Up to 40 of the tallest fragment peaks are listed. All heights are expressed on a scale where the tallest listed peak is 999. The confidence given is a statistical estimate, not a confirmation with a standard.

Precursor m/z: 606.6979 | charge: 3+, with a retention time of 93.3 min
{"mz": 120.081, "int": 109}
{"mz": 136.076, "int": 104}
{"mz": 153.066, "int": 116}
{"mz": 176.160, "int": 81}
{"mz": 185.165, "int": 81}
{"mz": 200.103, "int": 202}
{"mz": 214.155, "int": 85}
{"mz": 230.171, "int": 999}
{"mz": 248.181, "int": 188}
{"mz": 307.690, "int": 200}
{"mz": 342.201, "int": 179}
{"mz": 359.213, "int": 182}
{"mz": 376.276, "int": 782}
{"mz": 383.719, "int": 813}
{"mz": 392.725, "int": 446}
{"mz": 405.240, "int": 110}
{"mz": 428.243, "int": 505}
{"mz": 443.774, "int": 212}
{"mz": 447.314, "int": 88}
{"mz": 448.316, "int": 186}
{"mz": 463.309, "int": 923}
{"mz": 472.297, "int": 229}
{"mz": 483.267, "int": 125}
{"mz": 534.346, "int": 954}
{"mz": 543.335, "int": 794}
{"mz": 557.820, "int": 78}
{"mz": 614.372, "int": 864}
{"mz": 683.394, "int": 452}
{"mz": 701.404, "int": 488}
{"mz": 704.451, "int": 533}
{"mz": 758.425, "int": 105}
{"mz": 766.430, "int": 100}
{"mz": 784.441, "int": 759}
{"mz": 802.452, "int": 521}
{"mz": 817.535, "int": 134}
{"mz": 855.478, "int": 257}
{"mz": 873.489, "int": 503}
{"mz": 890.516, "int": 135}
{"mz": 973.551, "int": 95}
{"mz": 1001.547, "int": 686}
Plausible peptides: {"[TMT6plex]-EIAASTAQLVAASK[TMT6plex]": "99%"}
Modifications: a TMT 6/10/11-plex tag on the N-terminus and a TMT 6/10/11-plex tag on K14; Error: +3.0 ppm; Explained intensity: 72%; Neutral mass: 1817.072 Da
Interpreted peaks: 200.103: AQ internal, 230.171: cleaved tag, 359.213: b1, 376.276: y1, 463.309: y2, 472.297: b2, 534.346: y3, 543.335: b3, 614.372: b4, 683.394: b5-H2O, 701.404: b5, 704.451: y5, 784.441: b6-H2O, 802.452: b6, 817.535: y6, 855.478: b7-H2O, 873.489: b7, 973.551: a8, 1001.547: b8

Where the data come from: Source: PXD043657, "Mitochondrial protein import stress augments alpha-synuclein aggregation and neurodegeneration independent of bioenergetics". Source organism: Mus musculus. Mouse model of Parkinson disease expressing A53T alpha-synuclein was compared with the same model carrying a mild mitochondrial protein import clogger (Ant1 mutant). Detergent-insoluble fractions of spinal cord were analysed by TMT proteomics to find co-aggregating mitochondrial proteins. Sample details: material: spinal cord, Triton X-100 insoluble fraction; extract: 0.5% Triton X-100 insoluble fraction. Cleavage enzyme: trypsin. Instrument | Orbitrap Fusion Lumos.